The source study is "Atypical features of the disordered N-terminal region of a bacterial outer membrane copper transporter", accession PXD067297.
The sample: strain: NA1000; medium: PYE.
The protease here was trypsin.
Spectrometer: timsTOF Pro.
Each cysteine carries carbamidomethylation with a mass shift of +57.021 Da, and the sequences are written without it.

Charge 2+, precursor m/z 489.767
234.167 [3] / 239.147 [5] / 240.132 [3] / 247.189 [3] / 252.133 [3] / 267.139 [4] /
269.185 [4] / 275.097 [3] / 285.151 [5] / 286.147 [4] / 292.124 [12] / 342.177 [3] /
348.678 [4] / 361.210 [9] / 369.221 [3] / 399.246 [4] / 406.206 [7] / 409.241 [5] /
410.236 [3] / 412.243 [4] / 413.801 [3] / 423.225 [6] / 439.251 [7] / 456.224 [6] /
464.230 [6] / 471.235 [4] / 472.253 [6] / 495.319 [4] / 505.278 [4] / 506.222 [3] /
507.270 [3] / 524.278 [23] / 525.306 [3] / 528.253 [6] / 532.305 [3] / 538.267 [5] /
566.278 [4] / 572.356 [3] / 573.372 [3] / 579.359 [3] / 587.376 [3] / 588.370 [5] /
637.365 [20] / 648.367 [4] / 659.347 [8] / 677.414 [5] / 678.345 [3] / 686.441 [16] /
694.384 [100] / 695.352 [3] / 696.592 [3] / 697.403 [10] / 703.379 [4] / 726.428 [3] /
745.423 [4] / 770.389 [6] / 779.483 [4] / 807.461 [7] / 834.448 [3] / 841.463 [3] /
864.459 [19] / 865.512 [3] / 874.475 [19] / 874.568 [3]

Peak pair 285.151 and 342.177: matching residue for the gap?
Observed 57.026, residue mass 57.021, matched to glycine (G).

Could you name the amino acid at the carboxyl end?
Arginine (R).

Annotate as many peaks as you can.
mz,ion
423.225,y(3) +FTR
524.278,y(4) +T
637.365,y(5) +L
694.384,y(6) +G
807.461,y(7) +L
285.151,b(3) +NGL
342.177,b(4) +G
703.379,b(7) +LTF
406.206,y(3)-NH3
267.139,b(3)-H2O

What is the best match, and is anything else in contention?
NGLGLTFTR
Probability correct: 98%

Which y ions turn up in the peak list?
y3, y4, y5, y6 and y7.

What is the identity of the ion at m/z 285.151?
m/z 285.151 is due to b(3), that is, the first 3 residues (NGL), charge 1+.